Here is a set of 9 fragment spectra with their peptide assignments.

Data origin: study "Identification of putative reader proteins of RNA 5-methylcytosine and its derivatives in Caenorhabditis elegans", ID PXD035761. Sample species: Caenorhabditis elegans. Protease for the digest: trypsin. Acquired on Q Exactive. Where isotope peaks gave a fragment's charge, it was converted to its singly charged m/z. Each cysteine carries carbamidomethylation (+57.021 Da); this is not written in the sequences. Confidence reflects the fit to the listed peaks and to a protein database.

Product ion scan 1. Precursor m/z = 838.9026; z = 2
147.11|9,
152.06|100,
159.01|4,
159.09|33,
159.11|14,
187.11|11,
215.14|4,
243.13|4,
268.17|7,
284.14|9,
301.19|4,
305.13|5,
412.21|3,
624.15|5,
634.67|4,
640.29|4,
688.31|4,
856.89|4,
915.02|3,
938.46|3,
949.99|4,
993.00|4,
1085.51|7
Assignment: EIWYFGLQYTDNK
Match confidence: 90%
Other contenders: nothing close
Interpreted peaks: {"y1": 147.11, "y5": 640.29, "y8": 938.46, "y9": 1085.51, "b2": 243.13, "a2": 215.14, "immonium W": 159.09}

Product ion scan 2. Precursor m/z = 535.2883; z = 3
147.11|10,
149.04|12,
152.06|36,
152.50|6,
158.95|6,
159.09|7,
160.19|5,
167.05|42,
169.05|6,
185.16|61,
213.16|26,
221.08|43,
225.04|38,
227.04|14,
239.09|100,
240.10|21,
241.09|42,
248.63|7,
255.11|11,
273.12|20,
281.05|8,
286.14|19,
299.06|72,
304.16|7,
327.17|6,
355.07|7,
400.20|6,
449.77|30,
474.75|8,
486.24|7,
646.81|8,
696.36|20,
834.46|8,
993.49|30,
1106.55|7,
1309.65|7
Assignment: VLADVICSGDGTLRK
Match confidence: 90%
Other contenders: nothing close
Interpreted peaks: {"y1": 147.11, "y9": 993.49, "y10": 1106.55, "y13²⁺": 696.36, "b2": 213.16, "a2": 185.16, "int. ADV": 286.14}

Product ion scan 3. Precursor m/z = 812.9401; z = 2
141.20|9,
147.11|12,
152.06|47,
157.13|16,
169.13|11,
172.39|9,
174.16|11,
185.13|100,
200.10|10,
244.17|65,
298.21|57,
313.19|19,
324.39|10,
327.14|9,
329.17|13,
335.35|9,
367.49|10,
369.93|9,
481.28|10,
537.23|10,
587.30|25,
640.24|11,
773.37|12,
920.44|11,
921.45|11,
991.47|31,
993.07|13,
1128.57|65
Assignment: ALIAQGSGPYFYLPK
Match confidence: 90%
Other contenders: nothing close
Interpreted peaks: {"y1": 147.11, "y2": 244.17, "y10": 1128.57, "b2": 185.13, "b3": 298.21, "a2": 157.13, "int. AQ": 200.10, "int. IAQ": 313.19}

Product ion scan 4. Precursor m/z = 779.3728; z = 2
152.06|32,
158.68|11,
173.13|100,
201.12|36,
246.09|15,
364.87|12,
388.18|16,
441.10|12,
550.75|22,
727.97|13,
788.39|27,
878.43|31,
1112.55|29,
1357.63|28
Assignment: SIMNSFVNDVFER
Match confidence: 90%
Other contenders: nothing close
Interpreted peaks: {"y7": 878.43, "y9": 1112.55, "y11": 1357.63, "b2": 201.12, "a2": 173.13, "int. MN": 246.09}

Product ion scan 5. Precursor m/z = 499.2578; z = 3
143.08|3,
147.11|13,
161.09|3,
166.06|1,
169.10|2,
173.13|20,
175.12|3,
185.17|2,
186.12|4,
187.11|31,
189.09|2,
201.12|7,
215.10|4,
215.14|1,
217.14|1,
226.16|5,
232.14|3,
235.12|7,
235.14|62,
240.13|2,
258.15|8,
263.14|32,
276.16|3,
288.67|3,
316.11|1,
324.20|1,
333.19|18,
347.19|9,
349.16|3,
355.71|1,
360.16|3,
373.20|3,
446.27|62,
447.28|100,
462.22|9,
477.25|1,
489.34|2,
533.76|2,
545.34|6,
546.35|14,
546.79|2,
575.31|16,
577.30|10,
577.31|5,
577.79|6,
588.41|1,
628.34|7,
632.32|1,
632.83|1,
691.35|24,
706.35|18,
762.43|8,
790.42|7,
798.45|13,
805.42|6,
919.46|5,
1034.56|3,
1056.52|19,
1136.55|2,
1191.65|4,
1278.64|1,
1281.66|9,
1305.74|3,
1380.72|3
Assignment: DVKPHNVMIDAEK
Match confidence: 99%
Other contenders: nothing close
Interpreted peaks: {"y1": 147.11, "y2": 276.16, "y3": 347.19, "y4": 462.22, "y5": 575.31, "y6": 706.35, "y7": 805.42, "y8": 919.46, "y9": 1056.52, "y11": 1281.66, "b2": 215.10, "b5": 577.31, "b6": 691.35, "b7": 790.42, "b9": 1034.56, "y2-H2O": 258.15, "y10-NH3": 1136.55, "a2": 187.11, "a7": 762.43, "int. DAE": 316.11, "int. PHN": 349.16, "int. MID": 360.16, "int. KPHN": 477.25}

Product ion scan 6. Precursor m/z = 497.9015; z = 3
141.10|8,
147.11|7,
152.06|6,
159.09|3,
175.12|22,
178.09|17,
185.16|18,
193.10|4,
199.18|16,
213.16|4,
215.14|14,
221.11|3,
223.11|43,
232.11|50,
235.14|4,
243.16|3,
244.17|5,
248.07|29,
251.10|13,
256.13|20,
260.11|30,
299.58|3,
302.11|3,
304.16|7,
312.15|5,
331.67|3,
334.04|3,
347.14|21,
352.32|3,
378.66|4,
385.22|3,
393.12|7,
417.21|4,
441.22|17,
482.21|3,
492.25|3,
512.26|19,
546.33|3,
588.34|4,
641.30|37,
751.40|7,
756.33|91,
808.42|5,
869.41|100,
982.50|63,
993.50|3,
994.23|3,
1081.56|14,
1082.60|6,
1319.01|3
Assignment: YSCVIIDEAHER
Match confidence: 99%
Other contenders: nothing close
Interpreted peaks: {"y1": 175.12, "y2": 304.16, "y3": 441.22, "y3²⁺": 221.11, "y4": 512.26, "y5": 641.30, "y6": 756.33, "y6²⁺": 378.66, "y7": 869.41, "y8": 982.50, "y9": 1081.56, "b2": 251.10, "y5-H2O²⁺": 312.15, "b3-H2O": 393.12, "a2": 223.11, "int. VI-CO": 185.16, "int. VI": 213.16, "int. CV-CO": 232.11, "int. SC": 248.07, "int. CV": 260.11, "int. SCV": 347.14}

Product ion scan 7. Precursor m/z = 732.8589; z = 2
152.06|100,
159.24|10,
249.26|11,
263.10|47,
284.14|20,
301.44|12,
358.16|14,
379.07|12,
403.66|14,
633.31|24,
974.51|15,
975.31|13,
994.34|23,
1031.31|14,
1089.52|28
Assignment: FDIDELVEEVEK
Match confidence: 90%
Other contenders: nothing close
Interpreted peaks: {"y5": 633.31, "y8": 974.51, "y9": 1089.52, "b2": 263.10, "int. IDE": 358.16}

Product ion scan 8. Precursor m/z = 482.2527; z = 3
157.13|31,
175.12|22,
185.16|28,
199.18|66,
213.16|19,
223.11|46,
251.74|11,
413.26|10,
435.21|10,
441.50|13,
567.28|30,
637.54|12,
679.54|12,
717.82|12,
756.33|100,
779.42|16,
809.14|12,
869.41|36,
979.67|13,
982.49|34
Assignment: YSVILIDEAHER
Match confidence: 90%
Other contenders: nothing close
Interpreted peaks: {"y1": 175.12, "y6": 756.33, "y7": 869.41, "y7²⁺": 435.21, "y8": 982.49, "a2": 223.11, "int. VI-CO": 185.16, "int. VI": 213.16}

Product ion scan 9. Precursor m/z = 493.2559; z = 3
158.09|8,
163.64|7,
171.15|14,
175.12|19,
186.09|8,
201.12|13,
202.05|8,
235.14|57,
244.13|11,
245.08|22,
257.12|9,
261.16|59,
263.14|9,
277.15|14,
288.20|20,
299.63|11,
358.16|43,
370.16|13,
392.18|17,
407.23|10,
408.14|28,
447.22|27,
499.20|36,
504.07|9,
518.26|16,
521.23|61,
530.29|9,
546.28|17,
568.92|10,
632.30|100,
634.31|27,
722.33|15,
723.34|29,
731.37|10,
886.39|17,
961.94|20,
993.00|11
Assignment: IYDEILVNAADNK
Match confidence: 99%
Other contenders: nothing close
Interpreted peaks: {"y2": 261.16, "y4": 447.22, "y5": 518.26, "y6": 632.30, "y7": 731.37, "b2": 277.15, "b3": 392.18, "b4": 521.23, "b5": 634.31, "y2-NH3": 244.13, "int. NA-CO": 158.09, "int. NA": 186.09, "int. DE": 245.08, "int. NAA": 257.12, "int. YDE": 408.14}